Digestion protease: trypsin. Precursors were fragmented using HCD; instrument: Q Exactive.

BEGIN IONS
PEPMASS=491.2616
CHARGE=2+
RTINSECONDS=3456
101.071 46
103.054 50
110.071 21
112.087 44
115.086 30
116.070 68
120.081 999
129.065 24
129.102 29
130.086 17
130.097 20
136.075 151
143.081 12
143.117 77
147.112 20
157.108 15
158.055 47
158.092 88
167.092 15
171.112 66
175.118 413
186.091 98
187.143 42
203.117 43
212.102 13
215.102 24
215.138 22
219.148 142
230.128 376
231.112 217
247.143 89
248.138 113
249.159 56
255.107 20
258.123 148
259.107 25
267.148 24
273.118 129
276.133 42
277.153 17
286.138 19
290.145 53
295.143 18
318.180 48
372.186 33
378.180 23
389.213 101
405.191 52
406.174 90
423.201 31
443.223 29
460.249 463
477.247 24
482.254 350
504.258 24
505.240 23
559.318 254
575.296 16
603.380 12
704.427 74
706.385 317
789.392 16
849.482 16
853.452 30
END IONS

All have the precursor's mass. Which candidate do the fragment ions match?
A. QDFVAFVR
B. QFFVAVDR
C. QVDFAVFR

Choose B, QFFVAVDR. b and y ions matched: 2 for A, 9 for B and 2 for C.

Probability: 0.99
Peak labels:
| m/z | ion |
|---|---|
| 101.07 | a1 |
| 112.09 | immonium R-NH3 |
| 120.08 | immonium F |
| 143.12 | int(VA-CO) |
| 157.11 | y1-H2O |
| 158.09 | y1-NH3 |
| 171.11 | int(VA) |
| 175.12 | y1 |
| 215.10 | int(VD) |
| 219.15 | int(FV-CO) |
| 247.14 | int(FV) |
| 248.14 | a2 |
| 258.12 | b2-H2O |
| 259.11 | b2-NH3 |
| 267.15 | int(FF-CO) |
| 273.12 | y2-NH3 |
| 276.13 | b2 |
| 286.14 | int(AVD) |
| 290.15 | y2 |
| 295.14 | int(FF) |
| 318.18 | int(FVA) |
| 372.19 | y3-NH3 |
| 389.21 | y3 |
| 405.19 | b3-H2O |
| 406.17 | b3-NH3 |
| 423.20 | b3 |
| 443.22 | y4-NH3 |
| 460.25 | y4 |
| 482.25 | parent-H2O^2 |
| 504.26 | b4-H2O |
| 505.24 | b4-NH3 |
| 559.32 | y5 |
| 575.30 | b5-H2O |
| 706.39 | y6 |
| 789.39 | b7-H2O |
| 853.45 | y7 |